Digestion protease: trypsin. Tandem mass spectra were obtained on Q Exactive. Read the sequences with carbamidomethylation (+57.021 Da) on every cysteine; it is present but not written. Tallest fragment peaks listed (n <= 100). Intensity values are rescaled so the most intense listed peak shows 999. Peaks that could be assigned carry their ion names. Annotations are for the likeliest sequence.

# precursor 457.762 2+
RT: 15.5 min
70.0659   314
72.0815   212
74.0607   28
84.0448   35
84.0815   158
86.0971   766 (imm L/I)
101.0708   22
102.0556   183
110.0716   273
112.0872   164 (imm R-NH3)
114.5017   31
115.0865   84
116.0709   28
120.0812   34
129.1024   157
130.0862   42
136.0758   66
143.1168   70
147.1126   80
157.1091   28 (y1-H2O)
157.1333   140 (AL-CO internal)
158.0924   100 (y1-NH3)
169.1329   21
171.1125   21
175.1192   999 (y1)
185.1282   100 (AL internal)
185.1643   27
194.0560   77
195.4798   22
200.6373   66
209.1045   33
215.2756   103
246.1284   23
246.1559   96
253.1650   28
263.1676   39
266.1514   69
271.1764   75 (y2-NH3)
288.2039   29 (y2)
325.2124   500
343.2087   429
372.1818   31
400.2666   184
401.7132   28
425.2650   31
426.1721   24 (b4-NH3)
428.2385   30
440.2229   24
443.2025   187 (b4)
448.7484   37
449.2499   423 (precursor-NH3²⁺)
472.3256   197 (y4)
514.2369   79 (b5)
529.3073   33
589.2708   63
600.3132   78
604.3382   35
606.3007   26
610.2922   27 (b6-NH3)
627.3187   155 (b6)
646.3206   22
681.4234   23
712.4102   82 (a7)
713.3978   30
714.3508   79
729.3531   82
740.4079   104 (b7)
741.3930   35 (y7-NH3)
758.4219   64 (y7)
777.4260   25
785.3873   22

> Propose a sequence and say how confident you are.
  RGNDALLR (high, 99%)
Probably mixed in: GRVGTEELEPKR, 3+, precursor 457.58. Ions: y3 400.2666, y4 529.3073, b6 600.3132, b7 729.3531